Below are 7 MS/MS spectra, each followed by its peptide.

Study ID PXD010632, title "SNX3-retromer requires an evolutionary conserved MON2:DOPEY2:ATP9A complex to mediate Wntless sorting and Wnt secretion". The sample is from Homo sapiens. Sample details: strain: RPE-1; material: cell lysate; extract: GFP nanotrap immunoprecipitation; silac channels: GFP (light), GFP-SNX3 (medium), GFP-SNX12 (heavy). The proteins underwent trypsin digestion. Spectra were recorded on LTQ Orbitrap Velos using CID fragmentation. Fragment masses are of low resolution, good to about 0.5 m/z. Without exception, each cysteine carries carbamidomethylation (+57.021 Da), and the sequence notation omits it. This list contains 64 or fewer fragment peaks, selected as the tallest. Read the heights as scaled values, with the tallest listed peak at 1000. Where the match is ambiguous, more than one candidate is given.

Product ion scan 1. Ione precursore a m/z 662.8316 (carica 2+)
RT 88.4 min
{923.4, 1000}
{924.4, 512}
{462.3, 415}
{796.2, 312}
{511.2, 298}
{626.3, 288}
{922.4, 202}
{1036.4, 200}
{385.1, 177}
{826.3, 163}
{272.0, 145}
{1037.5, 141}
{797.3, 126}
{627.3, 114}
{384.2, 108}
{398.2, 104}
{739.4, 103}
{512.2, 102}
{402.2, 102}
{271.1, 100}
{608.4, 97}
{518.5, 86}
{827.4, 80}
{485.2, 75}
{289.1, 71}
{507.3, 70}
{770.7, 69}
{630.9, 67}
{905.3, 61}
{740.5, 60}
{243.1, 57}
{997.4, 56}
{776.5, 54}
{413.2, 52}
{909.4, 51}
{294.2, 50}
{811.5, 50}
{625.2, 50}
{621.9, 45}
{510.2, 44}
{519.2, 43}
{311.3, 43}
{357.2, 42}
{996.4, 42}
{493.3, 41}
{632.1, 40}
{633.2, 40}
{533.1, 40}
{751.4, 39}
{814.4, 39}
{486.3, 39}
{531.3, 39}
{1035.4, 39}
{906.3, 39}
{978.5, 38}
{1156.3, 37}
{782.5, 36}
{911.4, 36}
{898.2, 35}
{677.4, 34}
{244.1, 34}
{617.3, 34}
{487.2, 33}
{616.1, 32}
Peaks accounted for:
| m/z | ion |
|---|---|
| 271.1 | b2-H2O |
| 272.0 | b2-NH3 |
| 289.1 | b2 |
| 294.2 | y2-NH3 |
| 311.3 | y2 |
| 384.2 | b3-H2O |
| 385.1 | b3-NH3 |
| 398.2 | y3 |
| 402.2 | b3 |
| 462.3 | y8++ |
| 493.3 | y4-H2O |
| 511.2 | y4 |
| 512.2 | y4 13C |
| 626.3 | y5 |
| 627.3 | y5 13C |
| 739.4 | y6 |
| 740.5 | y6 13C |
| 796.2 | b7-H2O |
| 814.4 | b7 |
| 826.3 | y7 |
| 827.4 | y7 13C |
| 905.3 | y8-H2O |
| 909.4 | b8-H2O |
| 923.4 | y8 |
| 924.4 | y8 13C |
| 996.4 | b9-H2O |
| 997.4 | b9-NH3 |
| 1036.4 | y9 |
| 1037.5 | y9 13C |
| 1156.3 | b10-H2O |
Possible identities:
1) QCLPSLDLSCK(+4.03)	secure
Intensity explained: 73%; Order not shown by the fragments: Q1-C2, C10-K11

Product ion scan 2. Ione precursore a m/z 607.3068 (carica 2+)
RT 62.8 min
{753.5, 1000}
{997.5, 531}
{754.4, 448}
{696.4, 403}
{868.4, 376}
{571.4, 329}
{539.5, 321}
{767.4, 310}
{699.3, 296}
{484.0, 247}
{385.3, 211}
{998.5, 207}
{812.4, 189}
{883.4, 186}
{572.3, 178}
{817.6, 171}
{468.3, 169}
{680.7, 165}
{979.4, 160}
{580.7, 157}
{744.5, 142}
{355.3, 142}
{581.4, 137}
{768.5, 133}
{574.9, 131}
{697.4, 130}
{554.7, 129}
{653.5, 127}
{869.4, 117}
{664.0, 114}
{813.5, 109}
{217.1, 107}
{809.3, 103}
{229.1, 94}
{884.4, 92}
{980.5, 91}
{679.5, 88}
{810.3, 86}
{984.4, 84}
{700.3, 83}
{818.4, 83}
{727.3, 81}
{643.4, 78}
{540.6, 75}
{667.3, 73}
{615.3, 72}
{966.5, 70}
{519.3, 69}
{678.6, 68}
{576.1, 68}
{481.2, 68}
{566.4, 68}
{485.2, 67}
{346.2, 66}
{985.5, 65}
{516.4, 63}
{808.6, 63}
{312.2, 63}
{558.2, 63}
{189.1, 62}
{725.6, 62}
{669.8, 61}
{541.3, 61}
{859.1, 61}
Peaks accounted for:
| m/z | ion |
|---|---|
| 189.1 | a2 |
| 217.1 | b2 |
| 346.2 | b3 |
| 355.3 | y3 |
| 468.3 | y4 |
| 581.4 | y5 |
| 615.3 | b6-H2O |
| 696.4 | y6 |
| 697.4 | y6 13C |
| 767.4 | y7 |
| 768.5 | y7 13C |
| 868.4 | y8 |
| 869.4 | y8 13C |
| 997.5 | y9 |
| 998.5 | y9 13C |
Possible identities:
1) SEETADLLAEK(+8.01)	secure
Intensity explained: 30%; Order not shown by the fragments: S1-E2, A9-K11

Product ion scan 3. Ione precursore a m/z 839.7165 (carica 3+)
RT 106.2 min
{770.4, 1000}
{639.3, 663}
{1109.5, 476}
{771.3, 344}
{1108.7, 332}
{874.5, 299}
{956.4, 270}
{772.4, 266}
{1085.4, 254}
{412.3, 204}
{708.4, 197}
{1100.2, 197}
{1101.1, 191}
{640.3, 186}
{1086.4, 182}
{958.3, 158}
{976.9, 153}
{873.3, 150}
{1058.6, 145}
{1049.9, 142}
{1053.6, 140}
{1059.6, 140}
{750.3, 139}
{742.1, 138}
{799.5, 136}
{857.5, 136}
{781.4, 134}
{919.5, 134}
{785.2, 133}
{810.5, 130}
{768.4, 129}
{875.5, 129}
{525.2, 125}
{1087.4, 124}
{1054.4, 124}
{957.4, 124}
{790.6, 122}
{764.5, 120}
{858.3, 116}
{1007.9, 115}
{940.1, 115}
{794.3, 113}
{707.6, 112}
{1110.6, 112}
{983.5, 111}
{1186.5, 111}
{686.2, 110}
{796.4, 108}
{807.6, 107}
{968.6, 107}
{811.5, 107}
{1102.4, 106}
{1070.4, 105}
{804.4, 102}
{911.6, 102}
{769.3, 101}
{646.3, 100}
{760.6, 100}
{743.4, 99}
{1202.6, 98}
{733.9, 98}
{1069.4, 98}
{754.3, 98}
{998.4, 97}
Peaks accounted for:
| m/z | ion |
|---|---|
| 412.3 | y3 |
| 525.2 | y4 |
| 639.3 | y5 |
| 640.3 | y5 13C |
| 770.4 | y6 |
| 771.3 | y6 13C |
| 781.4 | b14++ |
| 873.3 | b8 |
| 874.5 | b15++ |
| 940.1 | b16++ |
| 956.4 | y7 |
| 957.4 | y7 13C |
| 958.3 | a9 |
| 976.9 | y16++ |
| 1058.6 | y17++ |
| 1070.4 | y8 |
| 1085.4 | b10 |
| 1086.4 | b10 13C |
| 1108.7 | y18++ |
Possible identities:
1) NGETYNGHLVSCDNWMNINLR(+10.01)	secure
Intensity explained: 45%; Order not shown by the fragments: N1-E3, N6-H8, L9-V10, S11-D13, N19-R21

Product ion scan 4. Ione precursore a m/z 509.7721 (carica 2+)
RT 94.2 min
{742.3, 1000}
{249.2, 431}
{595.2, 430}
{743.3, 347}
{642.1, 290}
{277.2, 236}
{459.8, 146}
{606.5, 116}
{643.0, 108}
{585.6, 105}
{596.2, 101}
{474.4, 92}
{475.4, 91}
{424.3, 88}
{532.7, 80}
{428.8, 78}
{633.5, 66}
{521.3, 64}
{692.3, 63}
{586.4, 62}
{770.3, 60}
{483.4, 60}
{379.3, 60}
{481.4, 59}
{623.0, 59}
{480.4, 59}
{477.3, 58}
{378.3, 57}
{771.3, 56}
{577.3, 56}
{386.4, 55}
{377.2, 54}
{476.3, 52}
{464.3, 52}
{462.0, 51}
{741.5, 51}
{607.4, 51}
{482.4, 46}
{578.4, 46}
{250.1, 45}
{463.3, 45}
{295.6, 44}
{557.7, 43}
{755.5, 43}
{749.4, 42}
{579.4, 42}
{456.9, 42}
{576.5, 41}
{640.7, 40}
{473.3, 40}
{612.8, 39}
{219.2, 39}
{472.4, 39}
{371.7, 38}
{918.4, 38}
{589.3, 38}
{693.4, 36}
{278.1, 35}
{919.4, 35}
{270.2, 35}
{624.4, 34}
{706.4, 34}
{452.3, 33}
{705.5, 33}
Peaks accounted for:
| m/z | ion |
|---|---|
| 249.2 | a2 |
| 270.2 | y2 |
| 277.2 | b2 |
| 424.3 | b3 |
| 480.4 | y4-H2O |
| 521.3 | b4 |
| 577.3 | y5-H2O |
| 595.2 | y5 |
| 596.2 | y5 13C |
| 742.3 | y6 |
| 743.3 | y6 13C |
| 749.4 | b6 |
Possible identities:
1) YIFPLDDK(+8.01)	probable
Intensity explained: 48%; Order not shown by the fragments: Y1-I2, L5-D6, D7-K8

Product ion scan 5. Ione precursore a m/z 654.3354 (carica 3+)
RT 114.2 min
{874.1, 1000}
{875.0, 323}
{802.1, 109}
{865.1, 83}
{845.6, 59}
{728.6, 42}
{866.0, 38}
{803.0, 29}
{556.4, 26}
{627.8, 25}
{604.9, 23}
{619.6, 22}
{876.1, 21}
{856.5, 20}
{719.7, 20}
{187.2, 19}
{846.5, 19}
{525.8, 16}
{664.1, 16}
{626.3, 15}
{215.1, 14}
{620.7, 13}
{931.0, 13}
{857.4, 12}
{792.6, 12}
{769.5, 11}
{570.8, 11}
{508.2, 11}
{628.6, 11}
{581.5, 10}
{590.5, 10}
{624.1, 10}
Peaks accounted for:
| m/z | ion |
|---|---|
| 728.6 | y12++ |
| 802.1 | y13++ |
| 845.6 | y14++ |
| 856.5 | y7 |
| 857.4 | y7 13C |
| 865.1 | y15-H2O++ |
| 874.1 | y15++ |
Possible identities:
1) TLGSFEFEGHSLTQFVR(+6.02)	secure
Intensity explained: 64%; Order not shown by the fragments: T1-L2, E6-H10, S11-R17

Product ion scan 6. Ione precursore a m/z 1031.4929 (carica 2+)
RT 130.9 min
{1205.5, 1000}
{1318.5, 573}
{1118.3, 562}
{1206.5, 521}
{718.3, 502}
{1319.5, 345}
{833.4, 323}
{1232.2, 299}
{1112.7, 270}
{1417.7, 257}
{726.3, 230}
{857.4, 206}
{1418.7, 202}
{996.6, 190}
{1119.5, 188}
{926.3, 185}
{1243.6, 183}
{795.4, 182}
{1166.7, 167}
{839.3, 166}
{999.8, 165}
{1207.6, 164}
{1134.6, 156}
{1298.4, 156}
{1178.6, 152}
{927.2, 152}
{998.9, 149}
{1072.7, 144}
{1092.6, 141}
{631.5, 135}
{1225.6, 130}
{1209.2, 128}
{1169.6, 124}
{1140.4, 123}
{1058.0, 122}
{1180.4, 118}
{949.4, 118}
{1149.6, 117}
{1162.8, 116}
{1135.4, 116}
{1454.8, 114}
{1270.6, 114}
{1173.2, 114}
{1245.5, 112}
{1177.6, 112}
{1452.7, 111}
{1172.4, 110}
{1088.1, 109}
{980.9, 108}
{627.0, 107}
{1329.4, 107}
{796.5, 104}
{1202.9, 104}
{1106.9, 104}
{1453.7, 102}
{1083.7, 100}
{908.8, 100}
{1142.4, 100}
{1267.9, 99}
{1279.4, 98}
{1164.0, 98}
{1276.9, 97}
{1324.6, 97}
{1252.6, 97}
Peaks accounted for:
| m/z | ion |
|---|---|
| 718.3 | y6 |
| 726.3 | b7-H2O |
| 833.4 | y7 |
| 839.3 | b8-H2O |
| 857.4 | b8 |
| 1118.3 | y9 |
| 1119.5 | y9 13C |
| 1205.5 | y10 |
| 1206.5 | y10 13C |
| 1318.5 | y11 |
| 1319.5 | y11 13C |
| 1417.7 | y12 |
| 1418.7 | y12 13C |
Possible identities:
1) EGEDTLVLSVWDSYAESR(+6.02)	probable
Intensity explained: 43%; Order not shown by the fragments: E1-L6, V10-W11, S13-R18

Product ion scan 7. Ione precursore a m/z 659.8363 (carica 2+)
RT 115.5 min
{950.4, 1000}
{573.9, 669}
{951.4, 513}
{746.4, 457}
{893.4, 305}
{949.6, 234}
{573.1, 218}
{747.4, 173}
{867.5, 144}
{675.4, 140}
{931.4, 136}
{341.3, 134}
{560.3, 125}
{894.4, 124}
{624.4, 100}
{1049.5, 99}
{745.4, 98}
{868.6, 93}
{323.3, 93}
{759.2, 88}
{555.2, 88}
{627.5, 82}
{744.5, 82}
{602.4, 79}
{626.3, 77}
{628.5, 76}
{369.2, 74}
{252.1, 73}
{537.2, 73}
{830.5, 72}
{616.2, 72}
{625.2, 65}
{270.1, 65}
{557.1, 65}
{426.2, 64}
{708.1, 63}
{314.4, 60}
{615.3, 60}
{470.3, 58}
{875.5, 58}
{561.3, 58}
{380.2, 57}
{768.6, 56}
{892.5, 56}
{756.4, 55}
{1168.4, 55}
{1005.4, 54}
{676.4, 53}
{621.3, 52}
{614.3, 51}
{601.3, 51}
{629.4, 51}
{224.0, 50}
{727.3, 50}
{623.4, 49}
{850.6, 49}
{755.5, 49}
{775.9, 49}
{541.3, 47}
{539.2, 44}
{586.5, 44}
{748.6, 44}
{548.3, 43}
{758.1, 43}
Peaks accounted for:
| m/z | ion |
|---|---|
| 252.1 | b3-H2O |
| 270.1 | b3 |
| 341.3 | a4 |
| 369.2 | b4 |
| 426.2 | b5 |
| 555.2 | b6-H2O |
| 560.3 | y4 |
| 561.3 | y4 13C |
| 573.1 | b6 |
| 573.9 | y10++ |
| 602.4 | y11++ |
| 616.2 | a7 |
| 626.3 | b7-H2O |
| 675.4 | y5 |
| 676.4 | y5 13C |
| 746.4 | y6 |
| 747.4 | y6 13C |
| 759.2 | b8 |
| 875.5 | y7-H2O |
| 893.4 | y7 |
| 894.4 | y7 13C |
| 950.4 | y8 |
| 951.4 | y8 13C |
| 1005.4 | b10 |
| 1049.5 | y9 |
| 1168.4 | b11 |
Possible identities:
1) DGPVGFADFVYK(+4.03)	secure
Intensity explained: 65%; Order not shown by the fragments: F9-V10